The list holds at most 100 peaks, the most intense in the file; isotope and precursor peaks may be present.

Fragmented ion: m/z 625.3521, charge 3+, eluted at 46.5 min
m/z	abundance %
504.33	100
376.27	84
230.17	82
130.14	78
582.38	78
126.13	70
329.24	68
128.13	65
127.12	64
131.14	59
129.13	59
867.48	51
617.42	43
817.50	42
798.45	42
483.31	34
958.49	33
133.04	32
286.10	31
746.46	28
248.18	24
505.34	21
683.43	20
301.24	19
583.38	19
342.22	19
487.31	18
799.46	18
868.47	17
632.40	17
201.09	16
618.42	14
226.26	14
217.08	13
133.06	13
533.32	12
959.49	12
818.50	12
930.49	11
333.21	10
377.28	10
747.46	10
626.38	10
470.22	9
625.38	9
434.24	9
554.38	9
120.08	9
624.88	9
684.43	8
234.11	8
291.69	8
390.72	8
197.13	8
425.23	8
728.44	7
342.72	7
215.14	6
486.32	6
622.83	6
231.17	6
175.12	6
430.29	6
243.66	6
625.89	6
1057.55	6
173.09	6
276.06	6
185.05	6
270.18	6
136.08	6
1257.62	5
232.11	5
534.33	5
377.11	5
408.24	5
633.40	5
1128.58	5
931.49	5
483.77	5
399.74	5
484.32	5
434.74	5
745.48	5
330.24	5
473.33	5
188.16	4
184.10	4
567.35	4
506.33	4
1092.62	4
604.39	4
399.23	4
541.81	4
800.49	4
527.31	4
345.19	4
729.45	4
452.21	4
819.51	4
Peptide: (tmt)-VPGVTDC(cam)VAEIQK(tmt) (99%)
Modifications: a TMT 6/10/11-plex tag on the N-terminus, carbamidomethylation on C7 and a TMT 6/10/11-plex tag on K13
Molecular formula: C76[13C]8H142N18[15N]2O25S
Matched intensity: 74%
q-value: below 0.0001
Species: Homo sapiens
Neutral mass: 1873.034 Da
Peak assignments: y2 at 504.33; y1 at 376.27; tag ion at 230.17; tag reporter at 130.14; b4 at 582.38; tag reporter at 126.13; b1 at 329.24; tag reporter at 128.13; tag reporter at 127.12; tag reporter at 131.14; tag reporter at 129.13; y3 at 617.42; y5 at 817.50; b6 at 798.45; b3 at 483.31; b7 at 958.49; imm. C(cam) at 133.04; y4 at 746.46; y2 isotope at 505.34; b5 at 683.43; a1 at 301.24; b4 isotope at 583.38; b6 isotope at 799.46; internal AE at 201.09; y3 isotope at 618.42; internal TD at 217.08; b7 isotope at 959.49; y5 isotope at 818.50; a7 at 930.49; y1 isotope at 377.28; internal PGVTD at 470.22; a4 at 554.38; b5 isotope at 684.43; y4-H2O at 728.44; y2-H2O at 486.32; tag ion isotope at 231.17; b8 at 1057.55; internal AE-CO at 173.09; internal DC(cam) at 276.06; b10 at 1257.62; internal TDC(cam) at 377.11; a7 isotope at 931.49; b3 isotope at 484.32; b1 isotope at 330.24; y4-H2O isotope at 729.45; y5 2nd isotope at 819.51

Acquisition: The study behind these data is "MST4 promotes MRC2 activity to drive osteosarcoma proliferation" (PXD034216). The analysed material came from Homo sapiens. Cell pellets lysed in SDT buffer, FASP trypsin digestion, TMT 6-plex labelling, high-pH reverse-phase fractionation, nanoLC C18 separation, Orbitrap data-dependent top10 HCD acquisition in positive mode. Sample conditions: strain: SaOS-2; material: osteosarcoma cells; tmt mix: MST4 overexpression and empty vector control, three replicates each. Protease for the digest: trypsin. Recorded with HCD fragmentation (instrument: Orbitrap Fusion).